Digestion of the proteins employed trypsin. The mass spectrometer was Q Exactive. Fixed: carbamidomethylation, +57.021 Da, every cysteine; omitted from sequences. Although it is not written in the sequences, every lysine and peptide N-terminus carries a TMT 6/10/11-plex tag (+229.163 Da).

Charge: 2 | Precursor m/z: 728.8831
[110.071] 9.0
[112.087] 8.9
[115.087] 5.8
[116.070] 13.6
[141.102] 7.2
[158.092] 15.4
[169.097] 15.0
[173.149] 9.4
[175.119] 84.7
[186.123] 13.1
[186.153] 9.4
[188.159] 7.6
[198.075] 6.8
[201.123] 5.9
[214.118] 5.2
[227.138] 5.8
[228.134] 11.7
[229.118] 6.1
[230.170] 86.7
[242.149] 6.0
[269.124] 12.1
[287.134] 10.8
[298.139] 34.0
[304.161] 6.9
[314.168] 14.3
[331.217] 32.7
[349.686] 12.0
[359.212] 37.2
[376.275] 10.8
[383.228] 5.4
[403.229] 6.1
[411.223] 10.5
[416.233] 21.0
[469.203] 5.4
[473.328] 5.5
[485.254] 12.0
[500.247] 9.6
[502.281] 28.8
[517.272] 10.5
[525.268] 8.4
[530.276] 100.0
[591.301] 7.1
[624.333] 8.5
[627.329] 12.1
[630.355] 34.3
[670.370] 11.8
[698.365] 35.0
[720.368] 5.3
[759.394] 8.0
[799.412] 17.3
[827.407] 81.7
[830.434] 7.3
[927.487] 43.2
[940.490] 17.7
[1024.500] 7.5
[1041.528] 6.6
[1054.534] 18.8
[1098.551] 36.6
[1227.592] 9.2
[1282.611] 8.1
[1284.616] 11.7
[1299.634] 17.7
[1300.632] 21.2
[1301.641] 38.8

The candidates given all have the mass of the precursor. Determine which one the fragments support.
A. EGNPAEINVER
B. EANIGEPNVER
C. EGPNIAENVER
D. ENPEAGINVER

Candidate A.

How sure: confident
What each peak is:
112.09	immonium R-NH3
141.10	internal-PA-CO
158.09	y1-NH3
169.10	internal-PA
175.12	y1
186.12	internal-NV-CO
201.12	internal-VE-CO
214.12	internal-NV
228.13	internal-IN
229.12	internal-VE
230.17	tag ion
269.12	internal-GNP
287.13	y2-NH3
298.14	internal-PAE
304.16	y2
314.17	internal-AEI
331.22	a1
359.21	b1
403.23	y3
411.22	internal-PAEI
416.23	b2
500.25	y4-NH3
502.28	a3
517.27	y4
525.27	internal-PAEIN
530.28	b3
624.33	internal-PAEINV
627.33	b4
630.36	y5
670.37	a5
698.37	b5
720.37	precursor-NH3++
759.39	y6
799.41	a6
827.41	b6
830.43	y7
927.49	y8
940.49	b7
1024.50	y9-NH3
1041.53	y9
1054.53	b8
1098.55	y10